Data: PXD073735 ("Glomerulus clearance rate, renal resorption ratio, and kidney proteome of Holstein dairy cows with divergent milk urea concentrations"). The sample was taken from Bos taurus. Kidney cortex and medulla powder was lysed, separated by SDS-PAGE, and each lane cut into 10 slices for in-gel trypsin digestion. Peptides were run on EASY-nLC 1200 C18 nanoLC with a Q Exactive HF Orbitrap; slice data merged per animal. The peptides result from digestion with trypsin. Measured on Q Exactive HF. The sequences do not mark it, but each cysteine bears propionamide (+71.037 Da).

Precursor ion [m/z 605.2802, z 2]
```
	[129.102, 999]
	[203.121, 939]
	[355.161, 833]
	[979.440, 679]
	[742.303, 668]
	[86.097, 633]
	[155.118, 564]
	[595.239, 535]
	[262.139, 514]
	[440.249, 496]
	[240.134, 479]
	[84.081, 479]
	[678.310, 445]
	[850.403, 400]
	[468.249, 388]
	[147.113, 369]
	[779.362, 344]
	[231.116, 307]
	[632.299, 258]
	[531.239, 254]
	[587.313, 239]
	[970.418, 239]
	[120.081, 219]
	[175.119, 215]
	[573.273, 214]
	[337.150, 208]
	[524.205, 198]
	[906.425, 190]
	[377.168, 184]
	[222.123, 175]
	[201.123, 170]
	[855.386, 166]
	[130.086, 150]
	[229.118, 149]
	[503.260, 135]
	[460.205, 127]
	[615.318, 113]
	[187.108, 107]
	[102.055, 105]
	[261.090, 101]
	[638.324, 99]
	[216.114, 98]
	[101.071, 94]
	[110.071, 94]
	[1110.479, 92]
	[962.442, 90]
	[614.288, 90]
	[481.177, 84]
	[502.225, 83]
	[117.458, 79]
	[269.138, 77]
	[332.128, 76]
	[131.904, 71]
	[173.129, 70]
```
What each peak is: {"y1 +K": 147.113, "y2 +D": 262.139, "y3 +D": 377.168, "y4 +M[+15.9949]": 524.205, "y5 +A": 595.239, "y6 +F": 742.303, "y7 +I": 855.386, "y8 +D": 970.418, "b2 +[-17.0265]-QK": 240.134, "b3 +D": 355.161, "b4 +I": 468.249, "b5 +F": 615.318, "y1-H2O": 129.102, "y1-NH3": 130.086, "y4-CH4SO": 460.205, "y5-CH4SO": 531.239, "y6-CH4SO": 678.310, "y8-CH4SO": 906.425, "b2-H2O": 222.123, "b3-H2O": 337.150, "a4": 440.249, "prec-CH4SO++": 573.273, "FAM[+15.9949]D internal": 481.177, "imm. K-NH3": 84.081, "imm. L/I": 86.097, "imm. Q": 101.071, "imm. F": 120.081}
Best match: [-17.0265]-QKDIFAM[+15.9949]DDK (90%)
Calculated monoisotopic mass: 1208.5383 Da; Error: +6.2 ppm; Bond coverage: 8 of 9; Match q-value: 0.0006; Precursor neutral mass: 1208.546 Da